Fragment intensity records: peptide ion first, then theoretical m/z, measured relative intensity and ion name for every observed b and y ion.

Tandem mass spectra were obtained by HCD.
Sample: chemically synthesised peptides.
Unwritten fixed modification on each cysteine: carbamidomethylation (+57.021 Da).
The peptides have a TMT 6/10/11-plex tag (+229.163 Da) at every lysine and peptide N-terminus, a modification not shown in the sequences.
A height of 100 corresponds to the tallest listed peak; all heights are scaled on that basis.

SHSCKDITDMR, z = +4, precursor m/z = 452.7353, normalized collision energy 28
175.119 8 y1+
227.634 12 b2++
271.150 4 b3++
306.159 75 y2+
351.166 4 b4++
353.532 12 b5+++
391.874 67 b6+++
421.186 4 y3+
429.569 21 b7+++
454.261 17 b2+
463.252 4 b8+++
501.594 100 b9+++
522.234 19 y4+
554.305 15 y7++
587.308 6 b6++
634.320 10 y8++
635.318 10 y5+
677.836 10 y9++
750.345 6 y6+

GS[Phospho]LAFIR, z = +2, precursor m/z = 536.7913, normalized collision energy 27
175.119 100 y1+
287.192 8 b1+
288.203 50 y2+
435.271 46 y3+
454.190 31 b2+
506.309 20 y4+
567.274 4 b3+
619.393 43 y5+
638.311 32 b4+
785.380 25 b5+
786.391 7 y6+
898.464 17 b6+

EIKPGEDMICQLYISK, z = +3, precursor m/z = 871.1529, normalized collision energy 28
376.276 25 y1+
415.281 25 b3++
463.308 100 y2+
576.392 75 y3+
614.353 100 b7++
679.873 50 b8++
736.415 50 b9++
739.455 100 y4+
816.430 25 b10++
852.539 50 y5+
880.460 75 b11++
937.002 50 b12++

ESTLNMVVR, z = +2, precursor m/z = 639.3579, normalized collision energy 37
175.119 75 y1+
274.187 8 y2+
359.213 24 b1+
373.256 6 y3+
446.245 10 b2+
504.296 6 y4+
547.292 24 b3+
618.339 10 y5+
660.377 27 b4+
731.423 9 y6+
774.419 100 b5+
832.471 9 y7+
905.460 64 b6+
919.503 41 y8+
1004.528 29 b7+
1103.597 14 b8+

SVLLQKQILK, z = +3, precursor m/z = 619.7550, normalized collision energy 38
317.202 49 b1+
376.276 98 y1+
416.271 57 b2+
489.360 85 y2+
529.355 75 b3+
544.384 38 y5++
564.381 66 b6++
602.444 49 y3+
608.413 35 y6++
628.411 100 b7++
642.439 54 b4+
664.955 50 y7++
684.953 72 b8++
721.497 52 y8++
730.502 43 y4+
741.495 42 b9++
770.497 25 b5+
771.031 34 y9++
1087.760 7 y5+
1215.819 7 y6+

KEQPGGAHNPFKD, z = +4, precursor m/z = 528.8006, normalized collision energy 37
134.045 1 y1+
294.218 1 b1++
358.739 7 b2++
368.216 14 y4++
421.912 12 b8+++
422.768 17 b3++
459.926 25 b9+++
471.295 1 b4++
491.303 30 y2+
499.805 6 b5++
528.316 56 b6++
563.835 100 b7++
587.428 2 b1+
632.364 13 b8++
638.371 18 y3+
689.386 7 b9++
716.471 2 b2+
735.424 45 y4+
844.529 4 b3+
849.467 3 y5+
1055.625 1 b6+
1126.662 3 b7+

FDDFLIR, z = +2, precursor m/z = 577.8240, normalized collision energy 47
175.119 66 y1+
288.203 7 y2+
377.239 8 b1+
401.287 4 y3+
492.266 17 b2+
548.355 28 y4+
607.292 100 b3+
663.382 10 y5+
754.361 19 b4+
778.409 2 y6+
867.445 3 b5+

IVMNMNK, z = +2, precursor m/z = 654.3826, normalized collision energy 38
343.254 100 b1+
376.276 96 y1+
442.323 63 b2+
490.319 29 y2+
573.363 23 b3+
621.359 29 y3+
687.406 27 b4+
735.402 32 y4+
866.443 31 y5+
965.511 38 y6+

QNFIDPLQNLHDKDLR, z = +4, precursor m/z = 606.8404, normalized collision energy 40
120.081 52 imm(F)
175.119 16 y1+
288.203 80 y2+
358.229 27 b1+
380.748 5 y4++
403.230 2 y3+
438.261 3 y5++
472.272 100 b2+
494.286 1 y10+++
506.790 9 y6++
563.333 6 y7++
619.340 61 b3+
620.354 28 y8++
684.383 13 y9++
732.424 10 b4+
740.925 10 y10++
760.488 9 y4+
789.452 21 y11++
846.965 3 y12++
847.451 44 b5+
875.515 4 y5+
1012.574 6 y6+
1057.588 2 b7+
1125.658 2 y7+
1239.701 2 y8+

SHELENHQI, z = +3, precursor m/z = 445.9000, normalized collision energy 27
132.102 5 y1+
227.634 41 b2++
260.160 14 y2+
292.156 100 b3++
317.202 9 b1+
348.698 34 b4++
377.198 2 y6++
397.219 11 y3+
413.219 16 b5++
454.261 77 b2+
470.240 31 b6++
511.262 16 y4+
538.770 65 b7++
583.304 32 b3+
602.799 16 b8++
640.305 29 y5+
696.388 3 b4+
753.389 23 y6+
825.430 8 b5+
882.432 5 y7+
939.473 32 b6+

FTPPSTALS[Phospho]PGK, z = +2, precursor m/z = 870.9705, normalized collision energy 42
376.276 37 y1+
377.239 100 b1+
433.297 12 y2+
478.286 69 b2+
530.350 83 y3+
575.339 1 b3+
759.424 4 b5+
860.472 6 b6+
931.509 4 b7+
1044.593 2 b8+

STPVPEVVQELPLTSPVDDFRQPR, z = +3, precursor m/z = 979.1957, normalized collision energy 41
175.119 10 y1+
272.172 16 y2+
278.669 1 y4++
317.202 26 b1+
352.204 43 y5++
400.230 18 y3+
409.717 17 y6++
418.250 42 b2+
467.230 1 y7++
515.303 3 b3+
556.331 2 y4+
565.291 7 y9++
608.807 3 y10++
614.371 100 b4+
659.331 3 y11++
703.400 18 y5+
764.399 8 y13++
818.427 12 y6+
820.941 3 y14++
840.466 48 b6+
939.535 23 b7+
1038.603 11 b8+
1129.575 2 y9+
1161.608 3 y20++
1166.662 3 b9+
1259.669 2 y22++
1295.704 3 b10+
1527.791 2 y13+